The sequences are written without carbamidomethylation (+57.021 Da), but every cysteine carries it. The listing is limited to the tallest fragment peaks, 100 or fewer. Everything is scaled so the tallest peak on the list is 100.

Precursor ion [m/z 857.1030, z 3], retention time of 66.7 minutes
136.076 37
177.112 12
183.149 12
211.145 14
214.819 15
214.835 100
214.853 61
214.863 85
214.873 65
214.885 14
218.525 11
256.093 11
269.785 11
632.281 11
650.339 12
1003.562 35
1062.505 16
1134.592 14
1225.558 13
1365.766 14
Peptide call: KQAQIASLYMPLYGM(ox)LLDNMPR
Confidence in the match: 60%
Precursor neutral mass: 2568.287 Da
Peak assignments:
136.08 → imm. Y
632.28 → y5
1003.56 → b9
1062.51 → y9
1134.59 → b10
1225.56 → y10

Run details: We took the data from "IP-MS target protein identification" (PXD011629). Conditions of this sample: material: SDS-PAGE gel band of immunoprecipitate; treatment: immunoprecipitation with monoclonal antibody; extract: antibody pull-down, in-gel digest. Digested with trypsin. Fragmentation: HCD.